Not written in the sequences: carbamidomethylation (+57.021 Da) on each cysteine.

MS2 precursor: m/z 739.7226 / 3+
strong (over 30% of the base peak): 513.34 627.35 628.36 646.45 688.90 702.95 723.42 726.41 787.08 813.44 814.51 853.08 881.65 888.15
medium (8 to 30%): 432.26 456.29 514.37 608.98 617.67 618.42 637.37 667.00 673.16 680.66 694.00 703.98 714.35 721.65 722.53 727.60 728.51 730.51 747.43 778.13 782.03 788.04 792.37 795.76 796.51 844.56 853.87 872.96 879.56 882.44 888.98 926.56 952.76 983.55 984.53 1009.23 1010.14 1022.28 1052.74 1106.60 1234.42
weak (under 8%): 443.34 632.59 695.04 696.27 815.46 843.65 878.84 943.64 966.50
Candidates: {"ISLEPHDGAWQGLSVNGPIAR": 0.99}
Mods: none
Elemental formula: C98H153N29O30
Explained intensity: 68%
Bond coverage: 14 of 20
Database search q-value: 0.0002
From protein: Putative amidase AmiB2 (amiB2, P9WQ97)
Order not shown by the fragments: P5-D7, G8-W10, P18-A20
Ions assigned: [(627.35, "y6"), (813.44, "y8"), (702.95, "b13^2"), (853.08, "b16^2"), (787.08, "b15-H2O^2"), (888.15, "y17^2"), (726.41, "y7"), (513.34, "y5"), (646.45, "b12^2"), (814.51, "y8 M+1"), (628.36, "y6 M+1"), (881.65, "b17^2"), (1009.23, "y19^2"), (983.55, "y10"), (727.60, "y7 M+1"), (456.29, "y4"), (617.67, "b11^2"), (694.00, "b13-H2O^2"), (637.37, "b12-H2O^2"), (795.76, "b15^2"), (1052.74, "y20^2"), (984.53, "y10 M+1"), (514.37, "y5 M+1"), (952.76, "y18^2"), (792.37, "b7"), (608.98, "b11-H2O^2"), (926.56, "y9"), (1022.28, "b20^2"), (1106.60, "b10"), (943.64, "y18-H2O^2"), (443.34, "b4"), (966.50, "y10-NH3")]

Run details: Sample source (organism): Mycobacterium tuberculosis variant bovis BCG. Experimental condition: strain: BCG; material: membrane vesicles; extract: SDS-PAGE in-gel tryptic digest. The protein sample was treated with trypsin for digestion. The measurements were made on LTQ Orbitrap Velos Pro. MS2 resolution: low (0.5 m/z tolerance).